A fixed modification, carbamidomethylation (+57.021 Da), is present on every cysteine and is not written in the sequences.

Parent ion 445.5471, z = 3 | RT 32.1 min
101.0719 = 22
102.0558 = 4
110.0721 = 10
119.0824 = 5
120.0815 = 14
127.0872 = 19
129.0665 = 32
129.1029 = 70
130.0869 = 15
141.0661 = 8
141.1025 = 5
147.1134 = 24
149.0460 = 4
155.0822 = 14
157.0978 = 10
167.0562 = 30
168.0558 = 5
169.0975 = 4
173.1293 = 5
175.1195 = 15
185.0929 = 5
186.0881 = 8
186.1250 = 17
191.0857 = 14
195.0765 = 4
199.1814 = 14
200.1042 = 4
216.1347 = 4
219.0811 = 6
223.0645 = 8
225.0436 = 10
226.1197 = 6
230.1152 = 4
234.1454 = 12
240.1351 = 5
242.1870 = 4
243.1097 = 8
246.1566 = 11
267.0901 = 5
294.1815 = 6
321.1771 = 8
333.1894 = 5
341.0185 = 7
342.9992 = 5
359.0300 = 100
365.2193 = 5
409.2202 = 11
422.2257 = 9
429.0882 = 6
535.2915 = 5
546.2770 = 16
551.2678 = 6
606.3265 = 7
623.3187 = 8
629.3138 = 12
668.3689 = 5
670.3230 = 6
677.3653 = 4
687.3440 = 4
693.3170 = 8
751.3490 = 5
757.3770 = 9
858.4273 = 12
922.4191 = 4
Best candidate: AGANVTQM(ox)HYAR (prob. 99%)
Modifications: oxidation on M8
Elemental formula: C55H87N19O18S
Monoisotopic mass: 1333.6197 Da
Intensity explained: 22%
Backbone bonds with an ion: 8 of 11
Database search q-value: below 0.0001
Protein's organism: Bordetella bronchiseptica
Residues whose order the peaks leave open: A1-G2, N4-V5, T6-Q7
Annotated peaks:
101.0719 a2
110.0721 imm H
129.0665 b2
175.1195 y1
200.1042 b3
246.1566 y2
409.2202 y3
546.2770 y4
629.3138 y5-CH4SO
693.3170 y5
757.3770 y6-CH4SO
858.4273 y7-CH4SO
922.4191 y7

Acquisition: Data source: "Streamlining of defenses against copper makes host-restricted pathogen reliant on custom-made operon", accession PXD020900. Taxonomy: Bordetella bronchiseptica. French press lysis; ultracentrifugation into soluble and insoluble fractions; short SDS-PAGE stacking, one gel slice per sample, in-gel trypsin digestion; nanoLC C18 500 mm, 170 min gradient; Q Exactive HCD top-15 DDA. Sample conditions: material: cells; medium: Stainer-Scholte medium. enzyme=trypsin. The mass spectrometer was Q Exactive.